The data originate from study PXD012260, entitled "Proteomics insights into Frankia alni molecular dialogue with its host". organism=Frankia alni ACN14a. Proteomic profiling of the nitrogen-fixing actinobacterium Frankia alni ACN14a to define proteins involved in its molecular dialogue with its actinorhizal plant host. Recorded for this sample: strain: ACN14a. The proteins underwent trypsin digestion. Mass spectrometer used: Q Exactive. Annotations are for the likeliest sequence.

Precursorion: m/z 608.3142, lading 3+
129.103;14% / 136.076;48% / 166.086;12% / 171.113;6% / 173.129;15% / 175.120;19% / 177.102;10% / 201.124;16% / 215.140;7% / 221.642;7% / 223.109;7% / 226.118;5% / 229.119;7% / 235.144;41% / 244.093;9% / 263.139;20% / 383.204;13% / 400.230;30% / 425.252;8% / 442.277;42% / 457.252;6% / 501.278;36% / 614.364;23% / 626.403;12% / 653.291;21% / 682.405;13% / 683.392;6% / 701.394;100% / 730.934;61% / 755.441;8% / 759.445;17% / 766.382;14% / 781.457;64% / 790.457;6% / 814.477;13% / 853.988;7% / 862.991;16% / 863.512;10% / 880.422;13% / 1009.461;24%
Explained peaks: y1 175.120 | y3-NH3 383.204 | y3 400.230 | y4 501.278 | y5 614.364 | b5 653.291 | y6-H2O 683.392 | y6 701.394 | b6 766.382 | y7 814.477 | b7 880.422 | b8 1009.461
Sequence: KFDFDINEISITPQR - 0.99
Modifications: none
Chemical formula: C82H127N21O26
Calculated monoisotopic mass: 1821.9261 Da
Share of listed intensity explained: 39%
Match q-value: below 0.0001
Protein: ABC transporter substrate-binding protein (FRAAL2382, Q0RN61)
Location: 104-118
Species: Frankia alni
Order not fixed by the main ion series: K1-D5, P13-Q14